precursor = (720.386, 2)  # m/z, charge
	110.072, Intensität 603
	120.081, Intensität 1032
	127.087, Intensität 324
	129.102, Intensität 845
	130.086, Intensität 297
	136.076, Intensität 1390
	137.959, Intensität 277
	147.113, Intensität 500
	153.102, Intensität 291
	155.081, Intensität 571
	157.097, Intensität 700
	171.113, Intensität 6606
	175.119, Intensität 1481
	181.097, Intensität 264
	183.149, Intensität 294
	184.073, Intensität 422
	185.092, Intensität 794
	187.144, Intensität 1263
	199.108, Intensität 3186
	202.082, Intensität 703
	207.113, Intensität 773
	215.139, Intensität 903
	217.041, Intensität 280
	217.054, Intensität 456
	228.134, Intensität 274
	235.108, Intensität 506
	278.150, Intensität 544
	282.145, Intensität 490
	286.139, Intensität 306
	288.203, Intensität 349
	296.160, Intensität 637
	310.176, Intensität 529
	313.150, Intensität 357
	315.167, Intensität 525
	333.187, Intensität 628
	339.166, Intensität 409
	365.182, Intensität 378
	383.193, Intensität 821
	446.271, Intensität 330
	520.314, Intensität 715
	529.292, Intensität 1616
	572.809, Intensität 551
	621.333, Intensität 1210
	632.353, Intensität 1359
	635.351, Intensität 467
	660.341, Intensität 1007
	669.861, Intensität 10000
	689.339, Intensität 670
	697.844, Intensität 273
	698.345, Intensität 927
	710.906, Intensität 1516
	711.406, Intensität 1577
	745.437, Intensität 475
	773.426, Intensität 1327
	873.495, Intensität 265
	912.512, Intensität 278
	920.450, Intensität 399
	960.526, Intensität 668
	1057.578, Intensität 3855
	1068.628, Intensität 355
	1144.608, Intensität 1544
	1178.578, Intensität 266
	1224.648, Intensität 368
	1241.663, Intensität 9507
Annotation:
mz,ion
175.119,y1 +R
333.187,y3 +SA
446.271,y4 +L
632.353,y5 +W
745.437,y6 +I
873.495,y7 +Q
960.526,y8 +S
1057.578,y9 +P
529.292,y9++
1144.608,y10 +S
572.809,y10++
1241.663,y11 +P
621.333,y11++
669.861,y12++ +P
199.108,b2 +TP
296.160,b3 +P
383.193,b4 +S
181.097,b2-H2O
278.150,b3-H2O
365.182,b4-H2O
171.113,a2
157.097,internal-PS-CO
185.092,internal-PS
282.145,internal-PPS
313.150,internal-PSQ
Best match: TPPSPSQIWLSAR - 0.99
Calculated monoisotopic mass: 1438.7569 Da | Backbone bonds with an ion: 11 of 12 | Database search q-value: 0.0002 | From protein: Mitochondrial inheritance and actin cytoskeleton organization protein (A0A0F7SLF7) | Position in protein: 186-198 | Neutral mass: 1438.757 Da | Residues the ladder does not order: S11-A12

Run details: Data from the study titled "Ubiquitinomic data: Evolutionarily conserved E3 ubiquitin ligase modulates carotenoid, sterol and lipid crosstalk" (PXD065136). Origin (species): Phaffia rhodozyma. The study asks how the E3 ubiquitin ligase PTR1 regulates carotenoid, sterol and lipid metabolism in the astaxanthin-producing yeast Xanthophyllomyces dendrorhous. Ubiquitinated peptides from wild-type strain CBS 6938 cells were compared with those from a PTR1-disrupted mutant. Sample conditions: strain: CBS 6938; genotype: wild type; material: cells; time: 12 h culture; extract: K-ε-GG ubiquitin remnant peptide enrichment. enzyme=trypsin. MS instrument: Q Exactive HF-X | fragmentation: HCD.